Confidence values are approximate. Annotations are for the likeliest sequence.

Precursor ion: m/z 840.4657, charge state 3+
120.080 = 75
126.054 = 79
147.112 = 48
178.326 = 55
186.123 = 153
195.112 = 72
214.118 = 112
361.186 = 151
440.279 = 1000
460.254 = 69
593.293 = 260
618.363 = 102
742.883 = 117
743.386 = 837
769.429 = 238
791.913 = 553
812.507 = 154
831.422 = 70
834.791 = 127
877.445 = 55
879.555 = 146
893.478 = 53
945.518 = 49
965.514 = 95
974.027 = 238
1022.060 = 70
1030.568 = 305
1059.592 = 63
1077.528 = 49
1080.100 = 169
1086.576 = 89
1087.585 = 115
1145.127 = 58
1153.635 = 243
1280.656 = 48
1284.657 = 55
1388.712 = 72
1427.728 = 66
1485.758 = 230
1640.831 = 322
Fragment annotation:
y8 879.56
y8 2+ 440.28
y11 2+ +QID 618.36
y17 2+ 945.52
y18 2+ +G 974.03
y19 2+ +I 1030.57
y20 2+ +V 1080.10
y21 2+ +F 1153.64
y21 3+ 769.43
b2 +NV 214.12
b3 +F 361.19
b4 +V 460.25
b12 1284.66
b15 +QID 1640.83
y18-NH3 2+ 965.51
y19-NH3 2+ 1022.06
y21-NH3 2+ 1145.13
b20-NH3 2+ 1087.59
a2 186.12
precursor-NH3 3+ 834.79
immonium F 120.08
Plausible peptides:
1. NVFVIGATNRPDQIDPALLRPGR 0.90
Modifications: none
Chemical formula: C111H183N35O32
Precursor error: -0.6 ppm
Intensity explained: 57%
Backbone bonds with an ion: 7 of 22
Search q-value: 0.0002
Neutral mass: 2518.375 Da

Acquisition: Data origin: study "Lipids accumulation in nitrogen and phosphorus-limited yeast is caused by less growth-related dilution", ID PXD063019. The study covers Yarrowia lipolytica and Rhodotorula toruloides. Conditions of this sample: strain: IFO0880; material: cells; method: label-free data-dependent acquisition, Orbitrap Fusion Lumos. The sample was digested using trypsin. Fragmentation | HCD.